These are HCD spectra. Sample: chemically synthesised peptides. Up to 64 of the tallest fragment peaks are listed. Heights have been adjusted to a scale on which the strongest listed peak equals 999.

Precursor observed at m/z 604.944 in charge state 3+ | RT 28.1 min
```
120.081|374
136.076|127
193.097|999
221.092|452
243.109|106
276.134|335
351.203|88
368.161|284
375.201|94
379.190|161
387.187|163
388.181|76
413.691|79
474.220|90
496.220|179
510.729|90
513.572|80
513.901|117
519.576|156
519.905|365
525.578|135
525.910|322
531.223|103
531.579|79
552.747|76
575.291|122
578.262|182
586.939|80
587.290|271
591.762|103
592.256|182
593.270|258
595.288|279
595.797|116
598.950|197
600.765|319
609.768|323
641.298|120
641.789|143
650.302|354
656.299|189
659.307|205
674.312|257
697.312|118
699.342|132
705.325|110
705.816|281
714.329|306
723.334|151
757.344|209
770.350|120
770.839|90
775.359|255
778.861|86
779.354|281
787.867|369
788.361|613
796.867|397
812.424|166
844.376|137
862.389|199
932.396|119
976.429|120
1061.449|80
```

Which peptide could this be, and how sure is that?
GYFQVNQNSTSSHLGSS
Confidence: 0.99

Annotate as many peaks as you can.
120.08 -> F immonium | 136.08 -> Y immonium | 193.10 -> a2 | 221.09 -> b2 | 243.11 -> internal-NQ | 276.13 -> internal-FQ | 368.16 -> b3 | 375.20 -> internal-FQV | 388.18 -> y8 2+ | 496.22 -> b4 | 531.58 -> y15 3+ | 552.75 -> y11 2+ | 578.26 -> b5-NH3 | 595.29 -> b5 | 598.95 -> parent-H2O 3+ | 600.77 -> y12-H2O 2+ | 609.77 -> y12 2+ | 650.30 -> y13-H2O 2+ | 656.30 -> y7-H2O | 659.31 -> y13 2+ | 674.31 -> y7 | 714.33 -> y14-H2O 2+ | 723.33 -> y14 2+ | 757.34 -> y8-H2O | 775.36 -> y8 | 787.87 -> y15-H2O 2+ | 788.36 -> y15-NH3 2+ | 796.87 -> y15 2+ | 844.38 -> y9-H2O | 862.39 -> y9 | 976.43 -> y10